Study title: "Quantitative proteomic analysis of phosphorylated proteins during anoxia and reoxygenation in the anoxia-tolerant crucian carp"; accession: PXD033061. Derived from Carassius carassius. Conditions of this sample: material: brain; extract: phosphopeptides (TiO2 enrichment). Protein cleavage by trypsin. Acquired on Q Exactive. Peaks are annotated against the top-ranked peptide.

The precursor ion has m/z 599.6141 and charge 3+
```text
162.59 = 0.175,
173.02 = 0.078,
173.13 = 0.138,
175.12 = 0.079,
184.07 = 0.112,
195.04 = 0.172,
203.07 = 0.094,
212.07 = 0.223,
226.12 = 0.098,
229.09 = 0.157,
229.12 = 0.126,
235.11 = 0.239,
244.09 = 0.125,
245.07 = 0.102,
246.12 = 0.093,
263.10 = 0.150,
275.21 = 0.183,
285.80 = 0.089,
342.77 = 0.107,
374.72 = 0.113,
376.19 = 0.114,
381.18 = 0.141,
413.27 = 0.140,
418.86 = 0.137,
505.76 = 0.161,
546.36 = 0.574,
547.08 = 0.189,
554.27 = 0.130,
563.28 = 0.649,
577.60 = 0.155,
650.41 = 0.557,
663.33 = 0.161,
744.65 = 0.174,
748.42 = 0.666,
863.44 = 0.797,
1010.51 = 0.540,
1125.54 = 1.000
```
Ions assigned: 275.21 [y2] | 546.36 [y5] | 748.42 [y7] | 374.72 [y7^2] | 863.44 [y8] | 1010.51 [y9] | 505.76 [y9^2] | 1125.54 [y10] | 563.28 [y10^2] | 663.33 [y12^2] | 229.09 [b2] | 554.27 [y10-18^2] | 212.07 [b2-17] | 203.07 [internal DS] | 229.12 [internal ID] | 235.11 [internal DF-28] | 263.10 [internal DF]
Plausible peptides:
* NNQDSIDFDSDSALKK - very strong
PTMs: none
Formula: C74H117N21O31
Precursor mass error: -1.1 ppm
Matched intensity: 67%
Bonds covered: 8 of 15
Source protein: Ubiquitin carboxyl-terminal hydrolase (uchl1, A0A6P6JJE2)
Observed mass: 1795.820 Da
Peptide ends: one end was not made by the enzyme
Residues whose order the peaks leave open: Q3-D4, S5-I6, S10-D11, S12-L14